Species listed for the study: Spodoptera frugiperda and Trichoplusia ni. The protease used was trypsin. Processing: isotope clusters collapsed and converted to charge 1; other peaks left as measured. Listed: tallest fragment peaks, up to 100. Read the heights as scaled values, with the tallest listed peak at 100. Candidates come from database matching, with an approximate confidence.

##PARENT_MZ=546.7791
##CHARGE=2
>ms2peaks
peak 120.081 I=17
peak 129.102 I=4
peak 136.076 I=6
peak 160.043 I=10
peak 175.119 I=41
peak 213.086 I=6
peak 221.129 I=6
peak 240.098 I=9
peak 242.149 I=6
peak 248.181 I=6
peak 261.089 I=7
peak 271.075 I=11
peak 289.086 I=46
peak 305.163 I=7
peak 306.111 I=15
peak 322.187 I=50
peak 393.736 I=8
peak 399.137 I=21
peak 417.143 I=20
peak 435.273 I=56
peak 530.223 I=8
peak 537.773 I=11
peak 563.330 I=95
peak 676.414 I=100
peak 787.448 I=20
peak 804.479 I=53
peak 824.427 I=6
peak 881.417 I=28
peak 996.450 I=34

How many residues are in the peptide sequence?
8 residues long.

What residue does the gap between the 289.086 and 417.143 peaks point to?
The gap comes to 128.057. The residue that fits is glutamine (Q), residue mass 128.059.

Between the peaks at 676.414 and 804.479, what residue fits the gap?
The spacing comes out at 128.065. That corresponds to glutamine (Q), residue mass 128.059.

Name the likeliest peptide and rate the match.
(+27.99)-MEQLQLFR (probable)

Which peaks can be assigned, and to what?
120.081 -> imm F, 160.043 -> b1, 175.119 -> y1, 242.149 -> int(QL), 261.089 -> a2, 271.075 -> b2-H2O, 289.086 -> b2, 305.163 -> y2-NH3, 322.187 -> y2, 399.137 -> b3-H2O, 417.143 -> b3, 435.273 -> y3, 530.223 -> b4, 537.773 -> prec-H2O++, 563.330 -> y4, 676.414 -> y5, 787.448 -> y6-NH3, 804.479 -> y6

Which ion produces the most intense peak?
The ion observed at m/z 676.414 is y5. It represents the last 5 residues (LQLFR), charge 1+.

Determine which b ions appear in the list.
b1, b2, b3 and b4.

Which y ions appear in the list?
y1, y2, y3, y4, y5 and y6.